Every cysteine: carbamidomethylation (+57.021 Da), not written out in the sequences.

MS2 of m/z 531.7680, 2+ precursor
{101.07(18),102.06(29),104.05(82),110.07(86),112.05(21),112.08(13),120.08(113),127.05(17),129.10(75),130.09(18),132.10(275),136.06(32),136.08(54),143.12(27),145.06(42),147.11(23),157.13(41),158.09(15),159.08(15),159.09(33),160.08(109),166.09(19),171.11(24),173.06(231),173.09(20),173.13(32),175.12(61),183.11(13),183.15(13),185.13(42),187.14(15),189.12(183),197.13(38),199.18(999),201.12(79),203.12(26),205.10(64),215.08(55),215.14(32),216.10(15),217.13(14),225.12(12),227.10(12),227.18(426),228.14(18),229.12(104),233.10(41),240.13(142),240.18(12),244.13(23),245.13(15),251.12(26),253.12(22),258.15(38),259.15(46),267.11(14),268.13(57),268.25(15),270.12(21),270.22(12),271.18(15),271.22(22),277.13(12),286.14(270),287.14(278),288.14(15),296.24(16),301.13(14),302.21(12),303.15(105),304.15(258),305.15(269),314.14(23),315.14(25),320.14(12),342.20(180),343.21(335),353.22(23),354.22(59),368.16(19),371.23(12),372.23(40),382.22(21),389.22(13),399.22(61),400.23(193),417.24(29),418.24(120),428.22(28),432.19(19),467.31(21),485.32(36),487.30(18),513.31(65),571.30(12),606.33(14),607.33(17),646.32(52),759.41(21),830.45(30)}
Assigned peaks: 102.06 [immonium E]; 104.05 [immonium M]; 110.07 [immonium H]; 120.08 [immonium F]; 166.09 [y1]; 205.10 [a2]; 215.08 [b2-H2O]; 233.10 [b2]; 303.15 [y2]; 432.19 [y3]; 646.32 [y5]; 759.41 [y6]; 830.45 [y7]
Peptide: MTAILTEHF, 0.75 or another sequence or form, 0.25
Observed mass: 1061.521 Da

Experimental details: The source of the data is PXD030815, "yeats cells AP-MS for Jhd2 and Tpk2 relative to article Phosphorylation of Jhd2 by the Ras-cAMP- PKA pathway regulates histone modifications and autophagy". The sample is from Saccharomyces cerevisiae. Sample conditions: material: affinity-purified protein complexes from cell lysate; medium: YPD rich medium; time: grown to OD600 1.0; extract: anti-FLAG or IgG bead affinity purification, on-bead trypsin digest. Enzyme used for proteolysis: trypsin. Tandem mass spectra were obtained on Q Exactive HF by means of HCD fragmentation.